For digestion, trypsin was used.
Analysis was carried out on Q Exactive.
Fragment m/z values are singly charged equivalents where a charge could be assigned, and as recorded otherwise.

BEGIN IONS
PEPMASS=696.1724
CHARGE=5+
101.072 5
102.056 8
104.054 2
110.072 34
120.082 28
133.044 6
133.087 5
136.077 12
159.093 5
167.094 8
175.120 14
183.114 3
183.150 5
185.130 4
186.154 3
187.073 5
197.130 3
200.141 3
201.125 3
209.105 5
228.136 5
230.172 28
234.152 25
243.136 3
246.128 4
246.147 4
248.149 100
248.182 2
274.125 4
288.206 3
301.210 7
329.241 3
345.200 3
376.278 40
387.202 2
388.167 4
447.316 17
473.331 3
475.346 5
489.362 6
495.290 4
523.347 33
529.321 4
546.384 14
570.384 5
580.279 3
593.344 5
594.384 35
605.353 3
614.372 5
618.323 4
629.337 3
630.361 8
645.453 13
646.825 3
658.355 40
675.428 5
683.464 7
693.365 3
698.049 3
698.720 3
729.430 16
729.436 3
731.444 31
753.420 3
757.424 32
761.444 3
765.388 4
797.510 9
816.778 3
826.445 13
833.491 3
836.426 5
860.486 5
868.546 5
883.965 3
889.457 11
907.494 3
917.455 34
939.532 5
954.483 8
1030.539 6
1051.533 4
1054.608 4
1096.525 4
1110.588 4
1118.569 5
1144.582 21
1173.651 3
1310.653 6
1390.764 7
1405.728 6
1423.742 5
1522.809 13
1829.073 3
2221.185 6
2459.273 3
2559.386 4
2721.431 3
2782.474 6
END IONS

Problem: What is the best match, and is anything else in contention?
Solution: [TMT6plex]-AH[Carbamidomethyl]YVC[Carbamidomethyl]LNIEC[Carbamidomethyl]GK[TMT6plex]ETLAELEHAFK[TMT6plex]
Probability correct: 90%

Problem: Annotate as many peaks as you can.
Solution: 102.056 = immonium E; 110.072 = immonium H; 120.082 = immonium F; 133.044 = immonium C(cam); 136.077 = immonium Y; 185.130 = internal-LA; 200.141 = internal-LN-CO; 209.105 = internal-HA; 228.136 = internal-LN; 230.172 = cleaved tag; 243.136 = internal-IE; 246.128 = internal-C[Carbamidomethyl]L-CO; 248.149 = b2++; 274.125 = internal-C[Carbamidomethyl]L; 301.210 = b1; 376.278 = y1; 388.167 = internal-C[Carbamidomethyl]LN; 495.290 = b2; 523.347 = y2; 594.384 = y3; 629.337 = b8++; 630.361 = a3; 658.355 = b3; 729.430 = a4; 731.444 = y4; 757.424 = b4; 860.486 = y5; 889.457 = a5; 917.455 = b5; 1030.539 = b6; 1110.588 = y15++; 1144.582 = b7; 1173.651 = y8

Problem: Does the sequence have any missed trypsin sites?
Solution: 1 in total, after K12.

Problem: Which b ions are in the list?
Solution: b1, b2, b3, b4, b5, b6, b7 and b8.

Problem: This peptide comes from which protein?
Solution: Small ribosomal subunit protein bS6 (rpsF, Q0K9E5), residues 57 to 79.